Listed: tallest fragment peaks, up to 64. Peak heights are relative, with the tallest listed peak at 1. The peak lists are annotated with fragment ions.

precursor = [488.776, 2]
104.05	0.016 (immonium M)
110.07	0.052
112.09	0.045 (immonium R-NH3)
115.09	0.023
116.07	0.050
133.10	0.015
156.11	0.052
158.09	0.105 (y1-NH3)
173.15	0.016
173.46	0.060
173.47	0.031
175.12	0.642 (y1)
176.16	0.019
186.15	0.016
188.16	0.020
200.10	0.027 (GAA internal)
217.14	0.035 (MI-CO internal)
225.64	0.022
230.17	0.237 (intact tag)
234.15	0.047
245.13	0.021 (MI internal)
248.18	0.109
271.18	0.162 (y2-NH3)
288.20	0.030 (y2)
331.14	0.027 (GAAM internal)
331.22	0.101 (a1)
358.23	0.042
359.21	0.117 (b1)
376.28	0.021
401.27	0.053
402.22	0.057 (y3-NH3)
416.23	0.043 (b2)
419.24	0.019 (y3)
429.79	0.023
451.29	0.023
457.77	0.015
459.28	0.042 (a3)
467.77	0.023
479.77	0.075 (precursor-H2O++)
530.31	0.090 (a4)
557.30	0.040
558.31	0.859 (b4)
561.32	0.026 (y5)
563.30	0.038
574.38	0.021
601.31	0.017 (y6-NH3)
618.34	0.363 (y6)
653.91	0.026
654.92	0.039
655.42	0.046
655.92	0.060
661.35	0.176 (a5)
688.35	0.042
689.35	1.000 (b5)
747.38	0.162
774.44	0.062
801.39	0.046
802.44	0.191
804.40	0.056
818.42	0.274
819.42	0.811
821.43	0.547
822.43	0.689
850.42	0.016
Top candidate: (tmt)-EGAAMIR (prob. 0.98)
Modified residues: a TMT 6/10/11-plex tag on the N-terminus
Explained intensity: 53%
Bonds covered: 5 of 6
Protein's organism: Chaetomium thermophilum
Neutral mass: 975.537 Da
Order not fixed by the main ion series: none

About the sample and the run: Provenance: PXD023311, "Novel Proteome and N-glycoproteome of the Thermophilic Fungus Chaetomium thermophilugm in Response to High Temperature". The sample under study is from Thermochaetoides thermophila. Proteins were cut into peptides with trypsin. MS2 spectra: HCD, acquired on Q Exactive Plus.